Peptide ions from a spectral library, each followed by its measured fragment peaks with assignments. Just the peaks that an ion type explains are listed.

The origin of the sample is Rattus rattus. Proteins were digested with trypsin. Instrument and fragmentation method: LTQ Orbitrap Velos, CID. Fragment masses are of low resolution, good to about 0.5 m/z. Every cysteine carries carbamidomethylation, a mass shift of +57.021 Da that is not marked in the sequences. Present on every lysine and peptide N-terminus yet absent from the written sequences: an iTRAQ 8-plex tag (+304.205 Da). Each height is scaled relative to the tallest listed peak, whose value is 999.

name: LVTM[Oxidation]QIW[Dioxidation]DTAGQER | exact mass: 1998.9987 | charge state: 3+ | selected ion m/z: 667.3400
304.28,"156" (y2)
418.37,"299" (b1)
432.25,"123" (y3)
471.37,"72" (y4-H2O)
489.32,"999" (y4)
490.32,"197" (y4 isotope)
503.92,"452" (b6(2+))
517.36,"662" (b2)
518.34,"97" (b2 isotope)
554.48,"63" (y9(2+))
560.29,"425" (y5)
561.36,"130" (y5 isotope)
600.50,"124" (b3-H2O)
618.49,"268" (b3 or y10(2+))
712.12,"368" (b9-H2O(2+))
721.10,"634" (b9(2+))
742.56,"180" (y12(2+))
747.68,"674" (b10-H2O(2+))
756.53,"151" (b10(2+))
765.56,"200" (b4)
766.65,"62" (b4 isotope)
776.30,"381" (y7 or b11-H2O(2+))
785.16,"141" (b11(2+))
849.17,"213" (b12(2+))
893.56,"445" (b5)
894.57,"136" (b5 isotope)
913.65,"197" (b13(2+))
994.48,"458" (y8)
995.46,"197" (y8 isotope)
1006.64,"207" (b6)
1007.66,"68" (b6 isotope)
$$$$
Chance of being right: 90%